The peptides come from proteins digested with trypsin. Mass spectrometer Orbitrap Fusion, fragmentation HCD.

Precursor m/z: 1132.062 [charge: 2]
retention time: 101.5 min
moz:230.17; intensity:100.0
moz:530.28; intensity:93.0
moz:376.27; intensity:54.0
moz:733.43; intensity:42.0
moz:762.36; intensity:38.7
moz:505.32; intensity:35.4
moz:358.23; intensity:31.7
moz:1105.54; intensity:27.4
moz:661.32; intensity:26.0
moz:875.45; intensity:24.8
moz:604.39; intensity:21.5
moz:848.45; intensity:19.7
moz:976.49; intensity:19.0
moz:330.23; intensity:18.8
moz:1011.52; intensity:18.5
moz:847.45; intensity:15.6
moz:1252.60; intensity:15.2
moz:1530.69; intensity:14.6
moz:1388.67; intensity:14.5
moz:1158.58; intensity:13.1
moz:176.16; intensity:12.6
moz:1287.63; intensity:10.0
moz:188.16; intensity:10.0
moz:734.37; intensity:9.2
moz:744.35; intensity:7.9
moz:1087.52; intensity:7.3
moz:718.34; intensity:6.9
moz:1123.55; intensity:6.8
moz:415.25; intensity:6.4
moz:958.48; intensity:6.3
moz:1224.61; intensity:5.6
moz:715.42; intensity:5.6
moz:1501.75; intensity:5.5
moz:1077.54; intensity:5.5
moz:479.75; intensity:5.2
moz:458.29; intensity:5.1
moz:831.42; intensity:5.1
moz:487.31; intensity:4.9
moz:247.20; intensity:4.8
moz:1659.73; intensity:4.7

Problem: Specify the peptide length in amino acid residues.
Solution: 15 residues in total.

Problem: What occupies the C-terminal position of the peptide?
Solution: K, that is, lysine.

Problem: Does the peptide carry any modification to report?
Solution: Yes, report a TMT 6/10/11-plex tag on the N-terminus and a TMT 6/10/11-plex tag on K15.

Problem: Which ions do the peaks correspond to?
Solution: 376.27 -> y1 +K[TMT6plex]; 505.32 -> y2 +E; 604.39 -> y3 +V; 733.43 -> y4 +E; 848.45 -> y5 +D; 1011.52 -> y6 +Y; 1158.58 -> y7 +F; 1287.63 -> y8 +E; 1388.67 -> y9 +T; 1501.75 -> y10 +L; 358.23 -> b1 +[TMT6plex]-Q; 415.25 -> b2 +G; 530.28 -> b3 +D; 661.32 -> b4 +M; 762.36 -> b5 +T; 875.45 -> b6 +L; 976.49 -> b7 +T; 1105.54 -> b8 +E; 1252.60 -> b9 +F; 1530.69 -> b11 +YD; 1659.73 -> b12 +E; 487.31 -> y2-18; 715.42 -> y4-18; 831.42 -> y5-17; 744.35 -> b5-18; 958.48 -> b7-18; 1087.52 -> b8-18; 330.23 -> a1; 734.37 -> a5; 847.45 -> a6; 1077.54 -> a8; 1224.61 -> a9; 1123.55 -> parent-17^2; 230.17 -> intact tag

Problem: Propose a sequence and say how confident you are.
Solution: [TMT6plex]-QGDMTLTEFYDEVEK[TMT6plex]
Conf.: 99%
Other candidates: none found

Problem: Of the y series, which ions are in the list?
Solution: y1, y2, y3, y4, y5, y6, y7, y8, y9 and y10.

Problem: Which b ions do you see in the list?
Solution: b1, b2, b3, b4, b5, b6, b7, b8, b9, b11 and b12.

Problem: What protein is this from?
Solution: Gag protein (gag, O01350), residues 209 to 223.